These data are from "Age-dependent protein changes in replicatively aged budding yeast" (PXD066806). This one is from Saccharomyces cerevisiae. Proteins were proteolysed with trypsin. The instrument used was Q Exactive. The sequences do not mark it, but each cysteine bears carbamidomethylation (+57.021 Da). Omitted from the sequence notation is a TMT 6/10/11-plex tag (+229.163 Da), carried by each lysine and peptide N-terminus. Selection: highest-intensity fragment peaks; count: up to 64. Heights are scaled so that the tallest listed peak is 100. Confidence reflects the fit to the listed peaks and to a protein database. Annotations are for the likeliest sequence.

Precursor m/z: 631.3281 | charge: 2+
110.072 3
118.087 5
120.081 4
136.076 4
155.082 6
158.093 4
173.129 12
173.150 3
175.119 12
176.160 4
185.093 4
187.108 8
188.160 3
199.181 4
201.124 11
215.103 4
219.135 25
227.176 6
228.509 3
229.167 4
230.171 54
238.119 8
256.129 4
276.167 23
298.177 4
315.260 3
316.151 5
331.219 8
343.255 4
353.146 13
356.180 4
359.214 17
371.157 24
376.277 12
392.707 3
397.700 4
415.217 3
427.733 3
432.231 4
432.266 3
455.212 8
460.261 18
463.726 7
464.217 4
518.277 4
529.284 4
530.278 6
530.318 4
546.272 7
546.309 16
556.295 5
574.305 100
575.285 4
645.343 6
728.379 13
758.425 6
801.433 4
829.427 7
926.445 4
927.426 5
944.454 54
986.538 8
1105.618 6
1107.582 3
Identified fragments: 574.305 b3+, 230.171 whole tag, 944.454 b7+, 219.135 y2+, 371.157 int(PGTD), 460.261 b2+, 359.214 b1+, 546.309 a3+, 728.379 b5+, 201.124 y2-H2O+, 238.119 int(PGT-H2O), 331.219 a1+, 187.108 int(DV-CO), 829.427 b6+, 155.082 int(PG), 927.426 b7-NH3+, 556.295 b3-H2O+, 118.087 y1+, 316.151 int(TDV), 926.445 b7-H2O+, 256.129 int(PGT), 801.433 a6+, 215.103 int(DV), 432.266 a2+, 415.217 y4-H2O+
Call: ETNPGTDVTV (very strong, 99%)
Modifications: only the fixed ones | Chemical formula: C50[13C]4H89N12[15N]O21 | Mass error: +1.3 ppm | Matched intensity: 65% | Cleavages seen: 8 of 9 | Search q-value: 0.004 | From protein: Peroxiredoxin AHP1 (AHP1, P38013) | Position in protein: 157-166 | Species: Saccharomyces cerevisiae | Specificity: one end was not made by the enzyme | Order not fixed by the main ion series: P4-G5